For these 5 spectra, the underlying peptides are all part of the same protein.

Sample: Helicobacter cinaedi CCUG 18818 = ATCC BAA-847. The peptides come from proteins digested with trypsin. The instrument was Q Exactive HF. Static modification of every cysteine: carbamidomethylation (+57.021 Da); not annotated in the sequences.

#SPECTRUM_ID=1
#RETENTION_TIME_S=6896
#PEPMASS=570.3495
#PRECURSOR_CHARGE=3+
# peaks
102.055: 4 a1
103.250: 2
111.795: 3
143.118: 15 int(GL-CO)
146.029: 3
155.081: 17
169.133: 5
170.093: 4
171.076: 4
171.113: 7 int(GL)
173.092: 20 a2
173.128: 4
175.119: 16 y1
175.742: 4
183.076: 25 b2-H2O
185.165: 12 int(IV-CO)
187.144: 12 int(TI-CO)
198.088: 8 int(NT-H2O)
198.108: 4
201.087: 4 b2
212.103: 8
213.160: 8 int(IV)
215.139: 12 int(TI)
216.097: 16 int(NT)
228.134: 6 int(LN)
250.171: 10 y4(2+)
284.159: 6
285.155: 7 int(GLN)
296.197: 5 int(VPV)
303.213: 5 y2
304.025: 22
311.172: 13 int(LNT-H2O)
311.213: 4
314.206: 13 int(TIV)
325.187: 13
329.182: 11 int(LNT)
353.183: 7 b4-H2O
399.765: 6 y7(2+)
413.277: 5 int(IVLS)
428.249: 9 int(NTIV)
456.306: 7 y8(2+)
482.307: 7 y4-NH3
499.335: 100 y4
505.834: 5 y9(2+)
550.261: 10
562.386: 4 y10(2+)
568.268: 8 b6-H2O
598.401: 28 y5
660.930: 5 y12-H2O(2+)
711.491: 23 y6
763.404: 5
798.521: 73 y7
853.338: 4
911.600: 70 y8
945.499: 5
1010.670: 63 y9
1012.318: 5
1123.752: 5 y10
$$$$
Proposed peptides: {"EAGLNTIVLSLVPVKR": "near certain"}

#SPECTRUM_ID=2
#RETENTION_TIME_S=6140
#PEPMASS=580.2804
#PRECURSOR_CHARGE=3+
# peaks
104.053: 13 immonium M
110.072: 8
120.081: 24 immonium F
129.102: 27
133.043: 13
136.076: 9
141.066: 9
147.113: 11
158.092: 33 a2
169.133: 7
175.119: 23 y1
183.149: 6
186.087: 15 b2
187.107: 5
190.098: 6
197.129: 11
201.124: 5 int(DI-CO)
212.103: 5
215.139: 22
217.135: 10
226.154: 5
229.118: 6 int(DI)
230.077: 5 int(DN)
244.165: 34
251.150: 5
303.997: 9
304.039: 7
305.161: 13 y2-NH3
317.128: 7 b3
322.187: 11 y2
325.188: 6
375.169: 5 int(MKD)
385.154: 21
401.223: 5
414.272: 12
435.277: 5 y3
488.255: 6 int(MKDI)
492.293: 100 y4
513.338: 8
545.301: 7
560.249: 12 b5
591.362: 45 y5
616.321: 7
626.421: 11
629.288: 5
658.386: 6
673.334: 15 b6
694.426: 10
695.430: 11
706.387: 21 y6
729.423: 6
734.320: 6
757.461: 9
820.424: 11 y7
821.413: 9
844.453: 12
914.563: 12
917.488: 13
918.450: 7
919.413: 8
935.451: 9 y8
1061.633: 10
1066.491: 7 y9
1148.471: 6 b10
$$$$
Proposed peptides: {"NAMKDIMDNDVGIFR": "near certain"}
Probable second peptide in the scan: EICMLVGLPK/2 at m/z 580.31, with y1 147.113, y2 244.165, y4 414.272, y5 513.338, y6 626.421, y7 757.461, y8 917.488

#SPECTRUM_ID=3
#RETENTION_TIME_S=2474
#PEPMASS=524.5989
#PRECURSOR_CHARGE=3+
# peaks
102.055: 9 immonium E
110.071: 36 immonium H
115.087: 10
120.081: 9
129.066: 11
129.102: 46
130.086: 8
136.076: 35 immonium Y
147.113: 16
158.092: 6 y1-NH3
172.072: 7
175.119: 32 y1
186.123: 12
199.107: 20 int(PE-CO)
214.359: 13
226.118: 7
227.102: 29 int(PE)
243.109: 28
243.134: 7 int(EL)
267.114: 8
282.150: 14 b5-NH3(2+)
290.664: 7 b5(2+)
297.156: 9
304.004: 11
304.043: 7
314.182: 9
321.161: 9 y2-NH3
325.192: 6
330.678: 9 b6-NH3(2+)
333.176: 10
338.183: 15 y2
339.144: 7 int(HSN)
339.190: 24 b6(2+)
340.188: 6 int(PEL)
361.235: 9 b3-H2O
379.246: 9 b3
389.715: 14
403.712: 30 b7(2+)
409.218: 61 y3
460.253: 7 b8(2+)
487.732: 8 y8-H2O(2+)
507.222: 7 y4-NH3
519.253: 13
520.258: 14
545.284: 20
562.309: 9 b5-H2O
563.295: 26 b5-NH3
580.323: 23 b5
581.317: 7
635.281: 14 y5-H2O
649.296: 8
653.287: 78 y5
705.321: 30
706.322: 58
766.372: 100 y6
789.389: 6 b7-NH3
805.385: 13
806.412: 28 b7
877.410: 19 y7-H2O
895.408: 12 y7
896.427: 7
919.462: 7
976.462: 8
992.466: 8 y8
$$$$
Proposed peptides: {"KLHSNPELEDAYR": "near certain"}

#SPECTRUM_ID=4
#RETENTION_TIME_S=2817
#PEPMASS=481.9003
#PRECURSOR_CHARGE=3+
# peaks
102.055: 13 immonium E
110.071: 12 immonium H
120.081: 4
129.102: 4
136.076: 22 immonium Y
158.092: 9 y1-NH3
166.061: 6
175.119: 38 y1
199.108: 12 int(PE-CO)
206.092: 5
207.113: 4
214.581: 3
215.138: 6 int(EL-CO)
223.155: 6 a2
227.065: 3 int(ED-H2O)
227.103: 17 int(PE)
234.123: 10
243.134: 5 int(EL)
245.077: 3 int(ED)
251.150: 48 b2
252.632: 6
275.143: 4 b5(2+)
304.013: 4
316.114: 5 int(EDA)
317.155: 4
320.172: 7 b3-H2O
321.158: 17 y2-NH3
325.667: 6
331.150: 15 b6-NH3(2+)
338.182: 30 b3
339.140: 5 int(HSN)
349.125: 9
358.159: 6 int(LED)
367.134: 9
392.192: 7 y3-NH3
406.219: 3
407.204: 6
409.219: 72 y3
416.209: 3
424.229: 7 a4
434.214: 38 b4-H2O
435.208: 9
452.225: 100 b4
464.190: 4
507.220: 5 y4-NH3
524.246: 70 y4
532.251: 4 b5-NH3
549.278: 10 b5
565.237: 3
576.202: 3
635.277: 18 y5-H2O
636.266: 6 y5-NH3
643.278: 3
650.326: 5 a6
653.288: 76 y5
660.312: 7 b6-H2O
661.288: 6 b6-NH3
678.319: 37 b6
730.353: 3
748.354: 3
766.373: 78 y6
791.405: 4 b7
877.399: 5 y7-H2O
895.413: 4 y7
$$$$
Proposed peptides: {"LHSNPELEDAYR": "near certain"}

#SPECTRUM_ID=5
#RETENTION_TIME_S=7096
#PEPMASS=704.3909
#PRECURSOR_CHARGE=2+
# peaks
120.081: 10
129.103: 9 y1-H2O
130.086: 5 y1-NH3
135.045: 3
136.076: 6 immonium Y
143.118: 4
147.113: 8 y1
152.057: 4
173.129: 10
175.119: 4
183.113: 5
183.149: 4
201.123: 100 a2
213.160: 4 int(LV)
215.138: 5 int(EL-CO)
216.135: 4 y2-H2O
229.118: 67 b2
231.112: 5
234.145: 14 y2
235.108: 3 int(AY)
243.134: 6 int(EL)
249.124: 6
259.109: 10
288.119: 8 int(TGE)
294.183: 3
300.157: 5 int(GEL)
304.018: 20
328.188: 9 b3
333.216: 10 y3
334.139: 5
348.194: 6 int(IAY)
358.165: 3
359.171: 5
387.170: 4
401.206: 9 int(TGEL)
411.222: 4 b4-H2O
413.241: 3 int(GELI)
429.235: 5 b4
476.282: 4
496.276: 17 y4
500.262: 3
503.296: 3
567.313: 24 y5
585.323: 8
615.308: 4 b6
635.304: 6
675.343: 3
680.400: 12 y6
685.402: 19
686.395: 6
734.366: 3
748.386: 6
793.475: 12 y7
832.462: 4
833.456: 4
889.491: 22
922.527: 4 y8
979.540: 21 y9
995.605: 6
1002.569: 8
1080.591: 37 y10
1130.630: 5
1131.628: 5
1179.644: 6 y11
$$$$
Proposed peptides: {"DLVTGELIAYVSK": "near certain"}

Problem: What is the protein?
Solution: Fumarate reductase flavoprotein subunit (frdA, A0AAI8MPC7).

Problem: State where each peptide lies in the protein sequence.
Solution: EAGLNTIVLSLVPVKR (26-41), DLVTGELIAYVSK (198-210), NAMKDIMDNDVGIFR (470-484), KLHSNPELEDAYR (512-524), LHSNPELEDAYR (513-524).

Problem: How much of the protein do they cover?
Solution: 57/658 residues (9%).